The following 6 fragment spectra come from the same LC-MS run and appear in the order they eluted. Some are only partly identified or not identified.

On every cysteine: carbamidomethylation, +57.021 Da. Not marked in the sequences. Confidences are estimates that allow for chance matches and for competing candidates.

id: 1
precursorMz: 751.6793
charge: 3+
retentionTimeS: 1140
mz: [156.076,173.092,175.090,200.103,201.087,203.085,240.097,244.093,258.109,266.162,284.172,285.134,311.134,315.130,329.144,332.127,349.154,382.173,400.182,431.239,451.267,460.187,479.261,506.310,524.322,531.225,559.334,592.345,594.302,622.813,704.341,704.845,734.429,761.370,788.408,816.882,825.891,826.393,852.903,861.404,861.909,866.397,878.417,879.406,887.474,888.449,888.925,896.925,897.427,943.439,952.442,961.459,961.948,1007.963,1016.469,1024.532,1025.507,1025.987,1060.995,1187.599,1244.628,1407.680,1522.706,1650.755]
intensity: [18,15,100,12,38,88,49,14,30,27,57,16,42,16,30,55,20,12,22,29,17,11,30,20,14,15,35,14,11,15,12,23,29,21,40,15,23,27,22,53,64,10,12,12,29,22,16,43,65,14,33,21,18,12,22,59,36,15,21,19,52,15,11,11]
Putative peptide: MAEQAAENYGYHVNDKFHK with an M+1 precursor
Probability correct: 0.99
Other possibilities: n/a
Calculated monoisotopic mass: 2251.0117 Da
Matched intensity: 79%
Bonds covered: 16 of 18
Precursor neutral mass: 2252.016 Da (M+1 peak)
Explained peaks:
ion	m/z
internal AE-CO	173.092
a2+	175.090
internal QA	200.103
internal AE	201.087
b2+	203.085
internal EQ-H2O	240.097
internal EN	244.093
internal EQ	258.109
y2-H2O+	266.162
y2+	284.172
internal FH	285.134
internal AEQ-H2O	311.134
internal AEN	315.130
internal AEQ	329.144
b3+	332.127
internal AEQA	400.182
y3+	431.239
b4+	460.187
b5+	531.225
y4+	559.334
y9++	594.302
y10++	622.813
y11++	704.341
y11++ M+1	704.845
y12++	761.370
y6+	788.408
y13-H2O++	816.882
y13++	825.891
y13++ M+1	826.393
y14-NH3++	852.903
y14++	861.404
y14++ M+1	861.909
y7+	887.474
y15++	896.925
y15++ M+1	897.427
y16-NH3++	952.442
y17-H2O++	1016.469
y8+	1024.532
y18++	1060.995
y9+	1187.599
y10+	1244.628
y11+	1407.680
y13+	1650.755

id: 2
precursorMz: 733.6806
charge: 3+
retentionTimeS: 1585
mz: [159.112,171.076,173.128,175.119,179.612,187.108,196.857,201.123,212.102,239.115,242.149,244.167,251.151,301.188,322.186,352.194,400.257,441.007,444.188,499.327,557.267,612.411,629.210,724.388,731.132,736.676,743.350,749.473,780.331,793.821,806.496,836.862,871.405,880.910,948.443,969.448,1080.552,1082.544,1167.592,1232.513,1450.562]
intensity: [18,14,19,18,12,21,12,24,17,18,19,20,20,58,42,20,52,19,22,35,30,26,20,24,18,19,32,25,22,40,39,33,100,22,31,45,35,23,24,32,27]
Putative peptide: DGDRIWQCSNCGHIVVGPK with an M+1 precursor
Probability correct: 0.99
Other possibilities: n/a
Calculated monoisotopic mass: 2197.0157 Da
Matched intensity: 51%
Bonds covered: 14 of 18
Precursor neutral mass: 2198.020 Da (M+1 peak)
Explained peaks:
ion	m/z
y2+	244.167
internal HI	251.151
y3+	301.188
y4+	400.257
b4+	444.188
y5+	499.327
b5+	557.267
y6+	612.411
b6+	743.350
y7+	749.473
b13++	793.821
y8+	806.496
b7+	871.405
y10+	1080.552
y11+	1167.592
b10+	1232.513

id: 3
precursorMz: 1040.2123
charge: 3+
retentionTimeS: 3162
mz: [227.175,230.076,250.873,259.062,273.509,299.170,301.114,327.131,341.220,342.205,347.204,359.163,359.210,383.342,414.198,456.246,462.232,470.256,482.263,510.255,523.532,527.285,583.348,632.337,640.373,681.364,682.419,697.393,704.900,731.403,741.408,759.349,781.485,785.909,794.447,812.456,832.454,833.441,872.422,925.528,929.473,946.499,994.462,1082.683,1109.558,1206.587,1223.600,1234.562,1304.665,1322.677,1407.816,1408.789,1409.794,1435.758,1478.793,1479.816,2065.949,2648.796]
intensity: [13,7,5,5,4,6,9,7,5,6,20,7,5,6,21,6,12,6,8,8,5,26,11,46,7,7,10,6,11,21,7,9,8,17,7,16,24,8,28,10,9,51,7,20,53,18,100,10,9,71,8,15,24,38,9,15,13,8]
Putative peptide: LIDNALTAIKN(+0.98)GANCLLVNYNTVGLDATR
Probability correct: 0.75
Other possibilities: LIDNALTAIKNGAN(+0.98)CLLVNYNTVGLDATR (0.10)
Precursor neutral mass: 3117.615 Da
Explained peaks, taking the likeliest candidate:
ion	m/z
b2+	227.175
internal DN	230.076
internal NAL	299.170
internal DNA	301.114
b3+	342.205
y3+	347.204
internal IDNA	414.198
b4+	456.246
y4+	462.232
b5-NH3+	510.255
b5+	527.285
y6+	632.337
b6+	640.373
y7+	731.403
b7+	741.408
b15++	785.909
b8-H2O+	794.447
b8+	812.456
y8+	832.454
b16-H2O++	833.441
b9+	925.528
y9-NH3+	929.473
y9+	946.499
y10+	1109.558
y11-NH3+	1206.587
y11+	1223.600
y12-H2O+	1304.665
y12+	1322.677
y13+	1435.758

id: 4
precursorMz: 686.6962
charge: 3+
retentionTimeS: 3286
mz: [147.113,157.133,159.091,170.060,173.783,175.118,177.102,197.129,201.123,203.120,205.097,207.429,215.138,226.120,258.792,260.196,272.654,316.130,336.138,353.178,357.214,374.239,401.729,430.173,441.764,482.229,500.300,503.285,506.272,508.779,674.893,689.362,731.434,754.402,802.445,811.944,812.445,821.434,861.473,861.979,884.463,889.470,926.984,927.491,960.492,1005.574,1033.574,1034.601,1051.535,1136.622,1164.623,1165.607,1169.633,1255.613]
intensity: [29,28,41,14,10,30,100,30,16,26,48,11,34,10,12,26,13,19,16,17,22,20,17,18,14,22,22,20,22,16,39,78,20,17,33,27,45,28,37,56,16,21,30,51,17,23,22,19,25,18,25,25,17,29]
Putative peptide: GFMVIRPYGYAIWENIK with an M+1 precursor
Probability correct: 0.99
Other possibilities: n/a
Calculated monoisotopic mass: 2056.0604 Da
Matched intensity: 51%
Bonds covered: 9 of 16
Precursor neutral mass: 2057.067 Da (M+1 peak)
Explained peaks:
ion	m/z
y1+	147.113
Imm-W	159.091
a2+	177.102
b2+	205.097
y2+	260.196
b3+	336.138
y3-NH3+	357.214
y3+	374.239
y6++	401.729
internal WEN	430.173
internal MVIR	500.300
y4+	503.285
y5+	689.362
y6+	802.445
y13++	811.944
y13++ M+1	812.445
y14++	861.473
y14++ M+1	861.979
y15++	926.984
y15++ M+1	927.491

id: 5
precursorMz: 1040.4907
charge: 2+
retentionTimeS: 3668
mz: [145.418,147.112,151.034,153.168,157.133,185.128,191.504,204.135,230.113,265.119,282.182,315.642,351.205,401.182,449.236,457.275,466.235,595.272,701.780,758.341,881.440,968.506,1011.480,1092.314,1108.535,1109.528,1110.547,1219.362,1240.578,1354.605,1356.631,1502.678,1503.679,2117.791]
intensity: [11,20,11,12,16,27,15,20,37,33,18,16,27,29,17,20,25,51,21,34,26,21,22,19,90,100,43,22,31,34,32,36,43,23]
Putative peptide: LAYTQFDMPMTAIEDFGK with an M+2 precursor
Probability correct: 0.99
Other possibilities: n/a
Calculated monoisotopic mass: 2076.9537 Da
Matched intensity: 35%
Bonds covered: 10 of 17
Precursor neutral mass: 2078.967 Da (M+2 peak)
Explained peaks:
ion	m/z
y1+	147.112
a2+	157.133
b2+	185.128
y2+	204.135
y3+	351.205
b4+	449.236
y4+	466.235
y5+	595.272
y9+	1011.480
y10+	1108.535
y12+	1354.605

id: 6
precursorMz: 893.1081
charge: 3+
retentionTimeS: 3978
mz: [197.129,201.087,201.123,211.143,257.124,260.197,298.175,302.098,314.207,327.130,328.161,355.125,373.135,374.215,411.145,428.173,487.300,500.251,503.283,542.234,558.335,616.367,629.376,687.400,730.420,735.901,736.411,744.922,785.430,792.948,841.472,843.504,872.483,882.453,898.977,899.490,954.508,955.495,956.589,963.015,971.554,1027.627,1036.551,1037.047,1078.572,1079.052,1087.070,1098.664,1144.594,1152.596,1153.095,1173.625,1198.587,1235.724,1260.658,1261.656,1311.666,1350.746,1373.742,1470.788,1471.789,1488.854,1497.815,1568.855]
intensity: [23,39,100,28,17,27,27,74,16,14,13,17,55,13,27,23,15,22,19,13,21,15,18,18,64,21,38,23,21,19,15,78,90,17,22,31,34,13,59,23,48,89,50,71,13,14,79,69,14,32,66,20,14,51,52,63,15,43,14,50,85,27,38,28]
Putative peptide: GDEAMTFQDLAFDHAAILTAALAQR with an M+1 precursor
Probability correct: 0.99
Other possibilities: n/a
Calculated monoisotopic mass: 2675.3014 Da
Matched intensity: 51%
Bonds covered: 20 of 24
Precursor neutral mass: 2676.302 Da (M+1 peak)
Explained peaks:
ion	m/z
internal EA	201.087
b3+	302.098
b4-H2O+	355.125
b4+	373.135
y3+	374.215
y4+	487.300
y5+	558.335
y6+	629.376
y7+	730.420
y16++	841.472
y8+	843.504
y17++	898.977
y18-NH3++	954.508
y9+	956.589
y18++	963.015
y10+	1027.627
y19++	1036.551
y19++ M+1	1037.047
y20++	1087.070
y11+	1098.664
y21++	1152.596
y21++ M+1	1153.095
y12+	1235.724
y13+	1350.746
y14+	1497.815
y15+	1568.855

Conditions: The study covers Anaerostipes caccae and Pseudoramibacter alactolyticus. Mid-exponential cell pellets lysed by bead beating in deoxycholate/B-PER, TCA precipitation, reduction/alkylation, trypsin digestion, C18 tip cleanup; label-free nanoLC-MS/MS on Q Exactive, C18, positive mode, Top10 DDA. Sample conditions: material: cells; time: mid-exponential phase. Digestion enzyme: trypsin. Precursors were fragmented using HCD; instrument: Q Exactive.